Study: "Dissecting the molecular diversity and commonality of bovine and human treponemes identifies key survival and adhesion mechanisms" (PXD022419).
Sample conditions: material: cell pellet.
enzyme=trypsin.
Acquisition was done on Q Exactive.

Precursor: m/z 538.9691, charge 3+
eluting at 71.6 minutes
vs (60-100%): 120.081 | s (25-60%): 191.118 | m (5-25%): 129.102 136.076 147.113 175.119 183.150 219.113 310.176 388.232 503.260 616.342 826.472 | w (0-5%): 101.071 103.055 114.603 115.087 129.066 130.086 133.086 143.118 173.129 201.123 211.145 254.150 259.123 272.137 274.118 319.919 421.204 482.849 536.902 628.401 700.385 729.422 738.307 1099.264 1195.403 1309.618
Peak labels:
175.119: y(1)+ +R
388.232: y(3)+ +VN
503.260: y(4)+ +D
616.342: y(5)+ +I
729.422: y(6)+ +L
826.472: y(7)+ +P
219.113: b(2)+ +AF
272.137: b(3)-H2O+
191.118: a(2)+
173.129: internal-SI-CO
183.150: internal-LP-CO
201.123: internal-SI
211.145: internal-LP
120.081: imm F
Possible sequences: {"AFASIADLPLIDVNR": "firm"}
Calculated monoisotopic mass: 1613.8777 Da
Precursor mass error: +4.8 ppm
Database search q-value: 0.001
From protein: Hexokinase (HMPREF9195_01356, A0AA87TEV2)
Location: 315-329
Neutral mass: 1613.885 Da
Residues whose order the peaks leave open: A1-F2, A3-L8, V13-N14